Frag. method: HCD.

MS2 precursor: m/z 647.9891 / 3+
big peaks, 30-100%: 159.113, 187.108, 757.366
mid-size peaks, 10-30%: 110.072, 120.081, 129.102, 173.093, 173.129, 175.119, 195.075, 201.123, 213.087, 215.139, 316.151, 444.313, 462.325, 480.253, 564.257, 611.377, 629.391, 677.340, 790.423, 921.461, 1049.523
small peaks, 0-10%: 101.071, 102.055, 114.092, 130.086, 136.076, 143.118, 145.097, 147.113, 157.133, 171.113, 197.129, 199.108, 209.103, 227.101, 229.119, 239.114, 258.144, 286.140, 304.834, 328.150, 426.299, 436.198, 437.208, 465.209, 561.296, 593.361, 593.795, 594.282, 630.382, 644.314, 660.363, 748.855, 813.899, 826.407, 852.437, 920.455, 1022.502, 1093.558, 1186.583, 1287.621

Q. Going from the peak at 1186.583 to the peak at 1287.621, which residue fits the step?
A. The gap equals 101.038 and corresponds to threonine (T), which has a residue mass of 101.048.

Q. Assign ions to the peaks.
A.
- y1, 175.119
- y3, 436.198
- y4, 564.257
- y5, 677.340
- y6, 790.423
- y7, 921.461
- y8, 1049.523
- y9, 1186.583
- y9(2+), 593.795
- y10, 1287.621
- y10(2+), 644.314
- y12(2+), 757.366
- b2, 187.108
- b3, 316.151
- y12-17(2+), 748.855
- a2, 159.113
- int. PE-28, 199.108
- int. VE-28, 201.123
- int. PE, 227.101
- int. VE, 229.119
- int. TH, 239.114
- int. PET, 328.150
- int. PETH, 465.209
- imm(Q), 101.071
- imm(E), 102.055
- imm(H), 110.072

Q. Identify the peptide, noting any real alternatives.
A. SVELPETHQMLLQTC(cam)R - 99%

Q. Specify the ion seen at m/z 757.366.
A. That's y12(2+) at m/z 757.366, in other words the last 12 residues (PETHQMLLQTCR), charge 2+.

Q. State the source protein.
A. Short-chain specific acyl-CoA dehydrogenase, mitochondrial (ACADS, P16219), residues 31 to 46.

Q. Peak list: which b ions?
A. b2 and b3.